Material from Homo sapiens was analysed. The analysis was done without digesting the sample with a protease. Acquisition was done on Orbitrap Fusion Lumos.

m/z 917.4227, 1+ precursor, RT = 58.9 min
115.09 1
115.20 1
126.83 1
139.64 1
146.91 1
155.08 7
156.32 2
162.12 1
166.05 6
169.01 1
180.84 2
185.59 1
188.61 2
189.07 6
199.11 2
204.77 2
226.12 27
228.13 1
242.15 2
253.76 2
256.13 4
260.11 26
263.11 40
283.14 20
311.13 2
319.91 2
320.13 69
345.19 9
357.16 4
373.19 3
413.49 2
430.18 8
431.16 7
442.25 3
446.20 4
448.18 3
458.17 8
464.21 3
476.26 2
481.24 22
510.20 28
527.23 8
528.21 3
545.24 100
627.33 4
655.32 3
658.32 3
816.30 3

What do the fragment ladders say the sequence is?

From precursor m/z 917.4227 and charge 1+, the neutral mass comes to 916.415 Da.

The y series is read from the C-terminus and starts from water plus a proton (19.018):
y1 166.05: +147.03 = M(+15.99)
y2 263.11: +97.06 = P
y3 320.13: +57.02 = G
y4 448.18: +128.05 = Q
y5 545.24: +97.06 = P
y6 658.32: +113.08 = L/I
Last y -> MH+ (whole peptide): 259.10 = a mass that would fit C + R, or M + Q

b fragments, read from the N-terminus, starting with one proton (1.007):
b2 189.07: +188.06 = a mass that would fit G + M, or S + T
b3 260.11: +71.04 = A
b4 373.19: +113.08 = L/I
b(n) 655.32: +282.13 = residues not identified by this step
Difference between MH+ less water and the last b ion: 244.09 = a mass that would fit M(+15.99) + P

Together the steps give [gap 188.06]ALPQGPM[+15.9949], with each open stretch written as its mass. L = Leu or Ile.

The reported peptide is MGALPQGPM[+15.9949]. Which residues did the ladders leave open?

188.06 = MG (calculated 188.062)
Total: 916.415 Da calculated, 916.415 Da from the precursor.

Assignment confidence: secure, 99%
Ions assigned: GP internal = 155.08 | y1 = 166.05 | b2 = 189.07 | y2-CH4SO = 199.11 | PQ internal = 226.12 | GAL internal = 242.15 | y3-CH4SO = 256.13 | b3 = 260.11 | y2 = 263.11 | PQG internal = 283.14 | y3 = 320.13 | a4 = 345.19 | b4 = 373.19 | y4-H2O = 430.18 | y4-NH3 = 431.16 | y4 = 448.18 | y5-CH4SO = 481.24 | y5-NH3 = 528.21 | y5 = 545.24 | b7 = 655.32 | y6 = 658.32